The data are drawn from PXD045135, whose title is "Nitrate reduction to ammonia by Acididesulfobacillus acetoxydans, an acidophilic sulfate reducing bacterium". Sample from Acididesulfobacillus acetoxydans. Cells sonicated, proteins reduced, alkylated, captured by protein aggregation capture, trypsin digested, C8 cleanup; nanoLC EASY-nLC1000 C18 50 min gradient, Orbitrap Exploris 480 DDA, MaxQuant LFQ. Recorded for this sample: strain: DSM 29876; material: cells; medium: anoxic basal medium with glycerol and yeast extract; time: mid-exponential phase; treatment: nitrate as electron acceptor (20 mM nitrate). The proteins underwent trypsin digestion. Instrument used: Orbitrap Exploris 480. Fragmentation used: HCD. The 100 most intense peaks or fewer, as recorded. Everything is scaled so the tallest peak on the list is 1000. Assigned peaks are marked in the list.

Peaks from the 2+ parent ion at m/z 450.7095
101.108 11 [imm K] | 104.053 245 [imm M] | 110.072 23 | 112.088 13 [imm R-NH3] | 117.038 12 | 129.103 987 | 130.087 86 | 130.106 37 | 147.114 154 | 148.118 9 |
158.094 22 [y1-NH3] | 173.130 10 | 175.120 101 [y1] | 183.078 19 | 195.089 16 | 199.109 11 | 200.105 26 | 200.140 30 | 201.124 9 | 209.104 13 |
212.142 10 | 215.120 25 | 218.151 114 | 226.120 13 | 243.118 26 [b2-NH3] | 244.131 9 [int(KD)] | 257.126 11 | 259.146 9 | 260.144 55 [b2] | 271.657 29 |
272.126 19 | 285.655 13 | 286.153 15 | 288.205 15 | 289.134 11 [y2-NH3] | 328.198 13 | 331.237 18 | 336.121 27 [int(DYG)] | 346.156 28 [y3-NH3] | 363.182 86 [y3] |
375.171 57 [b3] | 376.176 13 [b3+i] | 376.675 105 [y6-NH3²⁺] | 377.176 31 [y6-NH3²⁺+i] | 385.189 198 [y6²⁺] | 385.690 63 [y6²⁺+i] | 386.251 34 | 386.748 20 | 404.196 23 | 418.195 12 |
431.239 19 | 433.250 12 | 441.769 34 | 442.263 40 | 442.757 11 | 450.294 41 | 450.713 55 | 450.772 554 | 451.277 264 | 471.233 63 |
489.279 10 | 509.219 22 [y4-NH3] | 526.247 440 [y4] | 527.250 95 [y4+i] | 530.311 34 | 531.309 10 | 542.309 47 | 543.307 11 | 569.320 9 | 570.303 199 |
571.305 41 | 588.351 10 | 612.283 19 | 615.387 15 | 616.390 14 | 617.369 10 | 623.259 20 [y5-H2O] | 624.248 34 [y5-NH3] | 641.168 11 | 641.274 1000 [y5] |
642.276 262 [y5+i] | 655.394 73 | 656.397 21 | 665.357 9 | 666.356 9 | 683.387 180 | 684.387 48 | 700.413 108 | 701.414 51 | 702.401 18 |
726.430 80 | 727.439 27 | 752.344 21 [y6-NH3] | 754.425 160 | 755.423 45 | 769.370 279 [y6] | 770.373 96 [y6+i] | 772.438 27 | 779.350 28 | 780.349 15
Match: MKDYGMR, firm
PTMs: none | Molecular formula: C37H61N11O11S2 | Calculated mass: 899.3993 Da | Error: +5.7 ppm | Explained intensity: 44% | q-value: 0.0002 | Protein match: Dihydropteroate synthase (DEACI_0549, A0A8S0Y1S9) | Protein's organism: Acididesulfobacillus acetoxydans | Observed mass: 899.404 Da